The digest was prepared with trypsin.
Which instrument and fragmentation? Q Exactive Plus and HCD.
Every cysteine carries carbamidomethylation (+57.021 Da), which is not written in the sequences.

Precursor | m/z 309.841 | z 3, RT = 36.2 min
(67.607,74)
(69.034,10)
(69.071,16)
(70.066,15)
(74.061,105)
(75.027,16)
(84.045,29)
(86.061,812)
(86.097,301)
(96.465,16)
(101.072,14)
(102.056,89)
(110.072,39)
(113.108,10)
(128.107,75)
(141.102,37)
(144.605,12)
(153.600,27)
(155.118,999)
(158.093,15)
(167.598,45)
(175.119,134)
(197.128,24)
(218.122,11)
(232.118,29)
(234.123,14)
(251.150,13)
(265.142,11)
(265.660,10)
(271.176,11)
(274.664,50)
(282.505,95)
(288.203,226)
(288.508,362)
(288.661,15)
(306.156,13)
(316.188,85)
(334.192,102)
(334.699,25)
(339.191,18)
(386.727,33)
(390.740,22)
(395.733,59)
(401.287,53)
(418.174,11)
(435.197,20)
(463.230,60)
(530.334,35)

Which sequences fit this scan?
M[Oxidation]IHELLR
Match confidence: 0.99

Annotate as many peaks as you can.
175.12,y1
288.20,y2
144.61,y2^2
401.29,y3
530.33,y4
390.74,y6^2
158.09,y1-17
271.18,y2-17
197.13,b2-64
463.23,b4-64
288.51,p-64^3
84.05,immonium E-18
86.10,immonium L/I
102.06,immonium E
110.07,immonium H

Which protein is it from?
Uncharacterized protein (WBGene00094952, A0A2A6BJL2, Pristionchus pacificus), residues 615 to 621; it is shared, with other genes numbering 1.

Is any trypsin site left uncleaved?
Missed sites: 0.

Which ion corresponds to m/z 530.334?
The m/z 530.334 peak is y4, meaning the last 4 residues (ELLR), charge 1+.